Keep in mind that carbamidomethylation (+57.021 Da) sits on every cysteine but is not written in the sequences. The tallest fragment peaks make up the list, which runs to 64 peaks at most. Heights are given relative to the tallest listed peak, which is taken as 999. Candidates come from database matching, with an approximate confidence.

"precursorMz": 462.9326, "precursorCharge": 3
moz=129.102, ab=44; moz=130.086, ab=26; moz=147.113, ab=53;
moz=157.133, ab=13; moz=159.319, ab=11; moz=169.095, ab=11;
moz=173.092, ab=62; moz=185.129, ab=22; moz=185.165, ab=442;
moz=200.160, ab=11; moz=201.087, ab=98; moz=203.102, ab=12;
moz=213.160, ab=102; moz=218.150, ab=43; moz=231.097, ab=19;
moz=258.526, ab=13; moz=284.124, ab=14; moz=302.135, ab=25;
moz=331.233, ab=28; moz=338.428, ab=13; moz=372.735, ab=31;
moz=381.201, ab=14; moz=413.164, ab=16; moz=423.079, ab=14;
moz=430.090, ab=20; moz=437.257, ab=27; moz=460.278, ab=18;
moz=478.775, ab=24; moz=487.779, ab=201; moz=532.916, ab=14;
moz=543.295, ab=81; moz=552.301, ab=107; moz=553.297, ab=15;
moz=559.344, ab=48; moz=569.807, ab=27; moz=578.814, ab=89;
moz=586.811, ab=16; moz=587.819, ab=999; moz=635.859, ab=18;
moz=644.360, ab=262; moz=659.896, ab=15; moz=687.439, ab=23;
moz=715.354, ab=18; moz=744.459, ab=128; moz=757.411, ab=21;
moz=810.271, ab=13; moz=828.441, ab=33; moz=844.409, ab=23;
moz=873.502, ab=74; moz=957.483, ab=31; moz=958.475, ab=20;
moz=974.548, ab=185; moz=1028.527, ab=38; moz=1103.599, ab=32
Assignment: VIAETEGKVELAK (firm, 99%)
Explained intensity: 90%; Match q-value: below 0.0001; From protein: Thioredoxin (trxA1, A0A0D8FWZ9); Residues: 45-57; Species: Ferrimicrobium acidiphilum; Observed mass: 1385.776 Da
Peak assignments:
129.102  y_1-18
130.086  y_1-17
147.113  y_1
157.133  internal IA-28
173.092  internal AE-28
185.129  internal IA
185.165  a_2
201.087  internal AE
203.102  internal ET-28
213.160  b_2
218.150  y_2
231.097  internal ET
284.124  internal AET-18
302.135  internal AET
331.233  y_3
372.735  y_7^2+
437.257  y_8^2+
460.278  y_4
478.775  y_9-18^2+
487.779  y_9^2+
543.295  y_10-18^2+
552.301  y_10^2+
559.344  y_5
578.814  y_11-18^2+
587.819  y_11^2+
644.360  y_12^2+
687.439  y_6
744.459  y_7
828.441  b_8
873.502  y_8
974.548  y_9
1103.599  y_10

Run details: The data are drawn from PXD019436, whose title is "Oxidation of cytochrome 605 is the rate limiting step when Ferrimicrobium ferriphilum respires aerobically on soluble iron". Sample species: Ferrimicrobium acidiphilum DSM 19497. Recorded for this sample: strain: DSM 19497; material: cells. Proteolysis: trypsin. The peptide ions were fragmented by HCD; the mass spectrometer was Orbitrap Fusion.